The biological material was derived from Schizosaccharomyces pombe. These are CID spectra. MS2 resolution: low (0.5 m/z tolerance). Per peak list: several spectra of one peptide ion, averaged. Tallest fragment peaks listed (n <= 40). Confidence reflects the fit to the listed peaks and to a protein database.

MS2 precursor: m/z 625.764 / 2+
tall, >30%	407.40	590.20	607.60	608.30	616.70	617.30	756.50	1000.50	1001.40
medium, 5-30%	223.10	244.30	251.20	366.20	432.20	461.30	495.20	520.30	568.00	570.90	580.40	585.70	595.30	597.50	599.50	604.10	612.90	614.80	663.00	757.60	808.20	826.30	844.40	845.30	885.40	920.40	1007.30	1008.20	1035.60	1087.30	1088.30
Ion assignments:
244.30: y2+
407.40: y3+
756.50: y6+
885.40: y7+
1000.50: y8+
1087.30: y9+
251.20: b2+
366.20: b3+
495.20: b4+
844.40: b7+
1007.30: b8+
826.30: b7-H2O+
223.10: a2+
616.70: parent-H2O++
757.60: y6+ iso1
845.30: b7+ iso1
1001.40: y8+ iso1
1008.20: b8+ iso1
1088.30: y9+ iso1
Likeliest peptide: YSDEEGYYPK
Certainty: 99%
Modifications: none | Elemental formula: C57H75N11O21 | Calculated monoisotopic mass: 1249.5139 Da | Matched intensity: 60% | Taxon: Schizosaccharomyces pombe | Order taken from the database: E5-Y7, P9-K10